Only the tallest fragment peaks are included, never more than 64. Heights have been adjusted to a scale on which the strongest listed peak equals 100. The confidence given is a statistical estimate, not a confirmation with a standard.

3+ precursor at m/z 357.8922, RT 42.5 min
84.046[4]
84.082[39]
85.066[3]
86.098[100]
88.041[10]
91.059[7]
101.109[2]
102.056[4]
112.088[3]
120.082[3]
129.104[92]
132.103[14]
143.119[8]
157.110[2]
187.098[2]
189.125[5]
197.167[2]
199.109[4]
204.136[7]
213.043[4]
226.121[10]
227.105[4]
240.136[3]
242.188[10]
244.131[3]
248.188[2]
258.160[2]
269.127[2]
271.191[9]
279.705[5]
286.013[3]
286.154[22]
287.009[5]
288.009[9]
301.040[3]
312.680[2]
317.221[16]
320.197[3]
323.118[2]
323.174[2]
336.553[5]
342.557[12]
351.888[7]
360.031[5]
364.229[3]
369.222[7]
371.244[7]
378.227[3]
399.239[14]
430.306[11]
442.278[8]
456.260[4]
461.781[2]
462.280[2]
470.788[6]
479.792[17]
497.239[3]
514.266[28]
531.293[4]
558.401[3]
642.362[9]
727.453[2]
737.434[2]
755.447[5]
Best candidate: RELDKIKGL
Chance of being right: 99%
Not ruled out: none close
PTMs: none; Elemental formula: C47H86N14O14; Calculated mass: 1070.6448 Da; Precursor error: +9.3 ppm; Explained intensity: 62%; Bond coverage: 7 of 8; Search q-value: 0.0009; Source protein: Nuclear RNA export factor 1 (NXF1, Q9UBU9); Species: Homo sapiens; Residues the ladder does not order: R1-E2
Ions assigned: 84.05 imm(E-H2O), 84.08 imm(K-NH3), 86.10 imm(L/I), 88.04 imm(D), 101.11 imm(K), 102.06 imm(E), 112.09 imm(R-NH3), 132.10 y1, 189.13 y2, 242.19 internal KI, 244.13 internal DK, 258.16 a2, 269.13 b2-NH3, 271.19 y5-NH3++, 279.71 y5++, 286.15 b2, 312.68 b5-H2O++, 317.22 y3, 351.89 precursor-H2O+++, 369.22 b6-H2O++, 371.24 a3, 378.23 b6++, 399.24 b3, 430.31 y4, 442.28 b7++, 461.78 b8-H2O++, 462.28 b8-H2O++ isotope, 470.79 b8++, 497.24 b4-NH3, 514.27 b4, 558.40 y5, 642.36 b5, 727.45 a6, 737.43 b6-H2O, 755.45 b6

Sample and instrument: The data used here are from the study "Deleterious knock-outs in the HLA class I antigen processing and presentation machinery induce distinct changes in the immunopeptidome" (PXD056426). organism=Homo sapiens. Conditions of this sample: strain: HAP1; material: cultured cells; extract: HLA class I immunopeptides (W6/32 immunoprecipitation). No digest: the peptides were measured without adding a protease. Acquisition: HCD on Q Exactive HF.